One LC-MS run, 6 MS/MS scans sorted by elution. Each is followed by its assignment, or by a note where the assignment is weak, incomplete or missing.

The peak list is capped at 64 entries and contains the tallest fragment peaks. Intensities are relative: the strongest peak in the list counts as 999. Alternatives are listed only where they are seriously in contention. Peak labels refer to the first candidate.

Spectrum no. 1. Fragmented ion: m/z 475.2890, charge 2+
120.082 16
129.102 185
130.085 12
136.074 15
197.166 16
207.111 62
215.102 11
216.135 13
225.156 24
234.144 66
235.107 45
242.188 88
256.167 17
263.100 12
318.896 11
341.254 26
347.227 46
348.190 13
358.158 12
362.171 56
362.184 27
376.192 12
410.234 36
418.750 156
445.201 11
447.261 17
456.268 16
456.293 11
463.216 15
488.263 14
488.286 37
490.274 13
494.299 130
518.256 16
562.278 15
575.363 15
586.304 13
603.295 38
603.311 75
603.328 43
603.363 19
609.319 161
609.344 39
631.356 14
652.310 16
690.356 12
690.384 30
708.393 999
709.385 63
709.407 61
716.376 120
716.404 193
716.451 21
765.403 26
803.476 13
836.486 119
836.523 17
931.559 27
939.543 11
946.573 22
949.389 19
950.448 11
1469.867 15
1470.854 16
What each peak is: no assignments
Call: no reliable match

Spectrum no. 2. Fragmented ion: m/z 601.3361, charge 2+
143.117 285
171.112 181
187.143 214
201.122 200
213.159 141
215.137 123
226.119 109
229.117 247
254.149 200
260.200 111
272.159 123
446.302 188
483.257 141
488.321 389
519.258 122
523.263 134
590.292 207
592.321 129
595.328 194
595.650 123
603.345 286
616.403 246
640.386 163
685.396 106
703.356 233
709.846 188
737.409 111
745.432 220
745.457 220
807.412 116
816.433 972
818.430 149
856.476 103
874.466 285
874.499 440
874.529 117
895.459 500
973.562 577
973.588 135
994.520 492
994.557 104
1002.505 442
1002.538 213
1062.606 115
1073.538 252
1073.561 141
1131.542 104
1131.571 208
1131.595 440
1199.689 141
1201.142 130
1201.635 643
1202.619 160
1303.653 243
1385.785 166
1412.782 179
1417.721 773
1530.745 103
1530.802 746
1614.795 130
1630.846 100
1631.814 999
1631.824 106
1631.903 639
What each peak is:
260.200 y2
446.302 y4
616.403 y6
745.457 y7
874.499 y8
973.562 y9
229.117 b2
856.476 y8-H2O
201.122 a2
Call: EVVEEAVSVIK
Reliability: highly likely

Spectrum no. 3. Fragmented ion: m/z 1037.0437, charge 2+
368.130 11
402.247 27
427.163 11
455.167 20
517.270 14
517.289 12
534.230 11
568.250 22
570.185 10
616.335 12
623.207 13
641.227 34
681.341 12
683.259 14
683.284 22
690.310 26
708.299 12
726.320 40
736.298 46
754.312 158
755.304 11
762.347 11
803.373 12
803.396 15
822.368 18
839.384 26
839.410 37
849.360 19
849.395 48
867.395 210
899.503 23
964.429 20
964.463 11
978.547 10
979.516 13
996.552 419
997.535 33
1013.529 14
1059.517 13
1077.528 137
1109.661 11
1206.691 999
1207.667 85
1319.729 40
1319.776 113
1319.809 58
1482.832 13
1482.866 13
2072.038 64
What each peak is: no assignments
Call: not identified

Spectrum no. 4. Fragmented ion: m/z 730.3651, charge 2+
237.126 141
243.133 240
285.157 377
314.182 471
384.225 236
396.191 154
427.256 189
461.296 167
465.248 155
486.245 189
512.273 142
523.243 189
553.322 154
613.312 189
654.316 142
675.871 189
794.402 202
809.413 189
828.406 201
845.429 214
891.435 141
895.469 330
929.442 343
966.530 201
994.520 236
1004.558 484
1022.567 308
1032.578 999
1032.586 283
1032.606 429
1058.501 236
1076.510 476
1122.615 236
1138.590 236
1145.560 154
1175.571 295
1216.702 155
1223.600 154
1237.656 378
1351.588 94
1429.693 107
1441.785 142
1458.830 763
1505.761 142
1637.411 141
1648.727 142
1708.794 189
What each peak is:
929.442 y9
1076.510 y10
1175.571 y11
285.157 b3
384.225 b4
1058.501 y10-H2O
Call: GNLVFTGTGDGFFK
Reliability: about even

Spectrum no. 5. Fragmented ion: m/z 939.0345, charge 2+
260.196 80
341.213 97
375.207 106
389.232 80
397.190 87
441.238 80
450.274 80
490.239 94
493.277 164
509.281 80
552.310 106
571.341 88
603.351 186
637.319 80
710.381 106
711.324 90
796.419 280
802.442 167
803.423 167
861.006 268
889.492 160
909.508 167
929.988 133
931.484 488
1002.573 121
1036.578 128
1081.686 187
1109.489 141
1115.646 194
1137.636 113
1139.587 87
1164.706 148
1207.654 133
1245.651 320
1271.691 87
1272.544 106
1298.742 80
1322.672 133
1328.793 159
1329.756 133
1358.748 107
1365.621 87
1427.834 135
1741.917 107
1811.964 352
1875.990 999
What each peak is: no assignments
Call: unassigned

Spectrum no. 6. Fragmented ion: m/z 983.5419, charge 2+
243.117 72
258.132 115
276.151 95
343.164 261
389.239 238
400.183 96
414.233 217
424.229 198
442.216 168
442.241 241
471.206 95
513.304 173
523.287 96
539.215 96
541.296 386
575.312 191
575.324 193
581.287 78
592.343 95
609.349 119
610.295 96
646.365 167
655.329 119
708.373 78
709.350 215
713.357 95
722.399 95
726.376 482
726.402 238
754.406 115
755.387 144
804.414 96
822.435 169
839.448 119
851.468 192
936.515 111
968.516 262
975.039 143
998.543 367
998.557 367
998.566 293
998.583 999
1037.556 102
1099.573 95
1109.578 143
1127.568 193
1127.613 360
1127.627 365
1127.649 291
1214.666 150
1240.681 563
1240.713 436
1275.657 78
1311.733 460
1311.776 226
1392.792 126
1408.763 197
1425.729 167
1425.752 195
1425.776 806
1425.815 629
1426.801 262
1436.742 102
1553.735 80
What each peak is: no assignments
Call: unidentified

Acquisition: The proteins were cleaved with trypsin. The mass spectrometer was Q Exactive HF.